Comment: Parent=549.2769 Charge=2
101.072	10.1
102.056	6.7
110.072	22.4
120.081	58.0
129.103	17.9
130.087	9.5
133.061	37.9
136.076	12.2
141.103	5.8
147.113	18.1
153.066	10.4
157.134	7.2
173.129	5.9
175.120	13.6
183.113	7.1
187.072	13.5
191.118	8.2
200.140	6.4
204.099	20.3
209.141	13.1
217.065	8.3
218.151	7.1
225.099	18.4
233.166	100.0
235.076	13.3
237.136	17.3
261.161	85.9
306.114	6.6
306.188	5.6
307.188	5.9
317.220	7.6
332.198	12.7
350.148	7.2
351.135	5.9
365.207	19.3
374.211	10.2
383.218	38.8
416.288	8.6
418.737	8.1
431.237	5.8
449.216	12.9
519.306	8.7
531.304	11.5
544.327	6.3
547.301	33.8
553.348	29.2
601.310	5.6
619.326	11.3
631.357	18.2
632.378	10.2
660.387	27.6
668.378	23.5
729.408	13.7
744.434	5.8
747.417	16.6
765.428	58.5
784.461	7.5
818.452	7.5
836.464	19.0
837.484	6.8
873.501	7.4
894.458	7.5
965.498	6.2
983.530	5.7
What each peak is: 110.072 = Imm-H, 133.061 = y1, 187.072 = y2-NH3, 204.099 = y2, 209.141 = a2, 237.136 = b2, 306.114 = internal-SM[Oxidation]A, 351.135 = y3, 365.207 = b8-H2O++, 374.211 = b8++, 519.306 = a6, 547.301 = b6, 660.387 = b7, 729.408 = b8-H2O, 747.417 = b8, 894.458 = b9, 965.498 = b10
Candidate: HVGPGVLSM[Oxidation]AN - 99%
Modified residues: oxidation on M9; Molecular formula: C46H76N14O15S; Error: +5.2 ppm; Matched intensity: 27%; Bonds covered: 6 of 10; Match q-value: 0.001; Protein: Peptidyl-prolyl cis-trans isomerase F, mitochondrial (PPIF, P30405); Protein positions: 134-144; Protein's organism: Homo sapiens; Specificity: one end was not made by the enzyme

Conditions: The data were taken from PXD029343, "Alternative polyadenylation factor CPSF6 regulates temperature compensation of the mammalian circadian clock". Source species: Homo sapiens. The sample: strain: U-2 OS; material: cells. Protease for the digest: trypsin. The peptide ions were fragmented by HCD; the mass spectrometer was Q Exactive HF.